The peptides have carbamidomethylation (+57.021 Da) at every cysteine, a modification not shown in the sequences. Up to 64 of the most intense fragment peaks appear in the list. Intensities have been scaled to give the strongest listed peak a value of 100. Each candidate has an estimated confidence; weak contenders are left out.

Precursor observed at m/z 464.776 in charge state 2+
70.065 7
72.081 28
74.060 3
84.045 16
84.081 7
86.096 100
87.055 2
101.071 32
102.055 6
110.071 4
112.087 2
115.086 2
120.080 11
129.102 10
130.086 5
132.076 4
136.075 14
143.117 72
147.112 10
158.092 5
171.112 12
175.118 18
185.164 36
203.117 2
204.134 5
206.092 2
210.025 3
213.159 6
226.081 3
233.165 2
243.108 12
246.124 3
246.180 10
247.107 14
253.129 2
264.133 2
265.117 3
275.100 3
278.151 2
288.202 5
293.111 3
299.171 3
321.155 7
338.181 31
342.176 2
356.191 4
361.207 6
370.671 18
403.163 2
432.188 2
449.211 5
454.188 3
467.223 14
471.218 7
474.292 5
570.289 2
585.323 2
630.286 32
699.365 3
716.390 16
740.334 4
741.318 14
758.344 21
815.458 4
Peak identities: 147.112 (y1) | 246.180 (y2) | 361.207 (y3) | 474.292 (y4) | 716.390 (y6) | 815.458 (y7) | 213.159 (b2) | 129.102 (y1-H2O) | 130.086 (y1-NH3) | 585.323 (y5-NH3) | 699.365 (y6-NH3) | 185.164 (a2) | 342.176 (VNQ internal) | 356.191 (NQL internal) | 471.218 (NQLD internal) | 72.081 (Imm-V) | 84.045 (Imm-Q-NH3) | 84.081 (Imm-K-NH3) | 86.096 (Imm-L/I) | 87.055 (Imm-N) | 101.071 (Imm-Q)
Possible sequences:
1. LVNQLDVK 99%
Matched intensity: 45% | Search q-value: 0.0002 | Protein: Mitochondrial proton/calcium exchanger protein (MEDL_37658, A0A8S3T1Q3) | Position in protein: 579-586 | Stretches of unproven order: N3-Q4

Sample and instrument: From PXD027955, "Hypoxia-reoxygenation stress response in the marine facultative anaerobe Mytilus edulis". The sample derives from Mytilus edulis. Experimental condition: material: digestive gland mitochondria; extract: phosphoprotein enrichment; treatment: hypoxia-reoxygenation (10 min anoxia, 15 min reoxygenation). The digestion used trypsin. Instrument: Q Exactive.